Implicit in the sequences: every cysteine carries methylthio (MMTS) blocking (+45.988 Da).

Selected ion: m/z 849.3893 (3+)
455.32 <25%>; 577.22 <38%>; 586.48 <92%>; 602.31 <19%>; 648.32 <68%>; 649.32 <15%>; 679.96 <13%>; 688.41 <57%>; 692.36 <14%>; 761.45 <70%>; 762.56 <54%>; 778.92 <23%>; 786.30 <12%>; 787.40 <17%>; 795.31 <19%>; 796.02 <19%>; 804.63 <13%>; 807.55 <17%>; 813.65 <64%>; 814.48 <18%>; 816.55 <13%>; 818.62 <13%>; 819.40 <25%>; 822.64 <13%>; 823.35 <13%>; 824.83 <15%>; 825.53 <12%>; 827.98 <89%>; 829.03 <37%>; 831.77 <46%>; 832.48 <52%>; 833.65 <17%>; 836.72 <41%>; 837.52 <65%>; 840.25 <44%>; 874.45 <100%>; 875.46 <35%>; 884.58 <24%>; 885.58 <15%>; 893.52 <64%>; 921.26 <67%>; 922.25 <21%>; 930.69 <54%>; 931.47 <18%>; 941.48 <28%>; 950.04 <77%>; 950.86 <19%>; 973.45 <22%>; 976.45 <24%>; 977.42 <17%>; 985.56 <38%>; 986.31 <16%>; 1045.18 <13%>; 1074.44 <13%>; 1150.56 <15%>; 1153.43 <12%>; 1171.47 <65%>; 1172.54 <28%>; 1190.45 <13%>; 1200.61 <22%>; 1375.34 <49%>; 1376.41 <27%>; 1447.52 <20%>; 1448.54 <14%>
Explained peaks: y5 577.22 | y6 +A 648.32 | y7 +L 761.45 | y8 +L 874.45 | y9 +V 973.45 | y10 +T 1074.44 | y11 +P 1171.47 | y11^2 586.48 | y16^2 813.65 | b8 921.26 | b11^2 +PNA 602.31 | b13 +GD 1375.34 | b13^2 688.41 | b15^2 +PT 787.40 | b16^2 +V 836.72 | b17^2 +L 893.52 | b18^2 +L 950.04 | b19^2 +A 985.56 | b23^2 1200.61 | b16-H2O^2 827.98 | b17-H2O^2 884.58 | b19-H2O^2 976.45 | y6+i 649.32 | y8+i 875.46 | b8+i 922.25 | y11+i 1172.54 | b13+i 1376.41
Leading candidate: NNCAAHYTPNAGDPTVLLADDVTK
Confidence in the match: 0.90
Alternatives: none
Monoisotopic mass: 2545.1577 Da | Intensity explained: 60% | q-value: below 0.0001 | Protein's organism: Bemisia tabaci | Observed mass: 2545.146 Da

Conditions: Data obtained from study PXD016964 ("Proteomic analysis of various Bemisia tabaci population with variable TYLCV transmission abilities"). The specimen is from Bemisia tabaci. Sample details: material: whole adult insects; medium: cotton seedlings. Enzymatic digestion was performed using trypsin. MS instrument: LTQ Orbitrap Velos. MS2 resolution: low (0.5 m/z tolerance).